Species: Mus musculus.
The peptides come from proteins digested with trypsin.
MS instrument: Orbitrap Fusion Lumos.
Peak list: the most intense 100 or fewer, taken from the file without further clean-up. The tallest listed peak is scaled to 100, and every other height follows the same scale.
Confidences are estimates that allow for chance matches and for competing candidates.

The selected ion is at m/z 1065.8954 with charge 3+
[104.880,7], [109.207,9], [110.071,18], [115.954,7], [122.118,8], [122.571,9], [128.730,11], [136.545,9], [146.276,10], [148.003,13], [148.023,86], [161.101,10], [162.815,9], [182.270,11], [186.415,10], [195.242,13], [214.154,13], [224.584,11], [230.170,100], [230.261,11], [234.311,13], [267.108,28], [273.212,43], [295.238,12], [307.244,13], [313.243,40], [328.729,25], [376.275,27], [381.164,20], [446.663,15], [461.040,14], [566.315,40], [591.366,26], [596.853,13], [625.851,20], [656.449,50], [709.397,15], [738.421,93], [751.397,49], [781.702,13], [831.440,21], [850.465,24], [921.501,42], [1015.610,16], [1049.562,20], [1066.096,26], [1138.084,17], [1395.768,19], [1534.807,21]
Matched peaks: {"376.275": "y1 +K(tmt)", "591.366": "y3 +SQ", "751.397": "y4 +C(cam)", "850.465": "y5 +V", "921.501": "y6 +A", "1049.562": "y7 +Q", "1534.807": "y12", "381.164": "b1 +(tmt)-C(triox)", "738.421": "b2 +K(tmt)", "1395.768": "b8", "831.440": "b10 2+ +HE", "1138.084": "b16 2+", "566.315": "b6-H2O 2+", "110.071": "immonium H", "230.170": "tag ion"}
Rank 1: (tmt)-C(triox)K(tmt)PVNTFVHESLADVQAVC(cam)SQK(tmt)
Confidence: 40%
Measured neutral mass: 3194.664 Da